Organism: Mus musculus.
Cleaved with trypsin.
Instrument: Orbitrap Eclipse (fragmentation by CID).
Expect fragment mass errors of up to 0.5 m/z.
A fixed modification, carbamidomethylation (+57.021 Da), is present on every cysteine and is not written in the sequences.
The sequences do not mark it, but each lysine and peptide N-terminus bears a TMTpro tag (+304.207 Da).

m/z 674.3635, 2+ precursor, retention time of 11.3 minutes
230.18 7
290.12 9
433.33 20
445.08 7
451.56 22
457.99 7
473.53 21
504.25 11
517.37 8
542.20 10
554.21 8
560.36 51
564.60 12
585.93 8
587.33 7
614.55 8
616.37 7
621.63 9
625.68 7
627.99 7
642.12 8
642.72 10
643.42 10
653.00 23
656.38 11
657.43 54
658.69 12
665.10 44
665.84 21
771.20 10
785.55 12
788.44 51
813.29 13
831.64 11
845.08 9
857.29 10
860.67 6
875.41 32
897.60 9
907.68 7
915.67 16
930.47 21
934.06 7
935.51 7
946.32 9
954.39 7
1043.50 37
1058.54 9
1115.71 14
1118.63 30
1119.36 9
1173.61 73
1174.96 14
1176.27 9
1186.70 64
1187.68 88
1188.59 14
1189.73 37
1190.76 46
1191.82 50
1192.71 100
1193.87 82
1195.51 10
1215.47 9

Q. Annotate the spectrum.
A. 290.12 = y2+ +DR; 517.37 = y4+ +VQ; 788.44 = y7+ +PSS; 875.41 = y8+ +S; 560.36 = b3+ +PAS; 657.43 = b4+ +P; 930.47 = b7+ +SSV; 1058.54 = b8+ +Q; 1173.61 = b9+ +D; 587.33 = y5-NH3+; 665.10 = precursor-H2O++

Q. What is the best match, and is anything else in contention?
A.
- PASPSSVQDR 0.99

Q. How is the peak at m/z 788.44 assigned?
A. The m/z 788.44 peak is y7+, meaning the last 7 residues (PSSVQDR), charge 1+.

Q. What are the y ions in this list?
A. y2, y4, y7 and y8.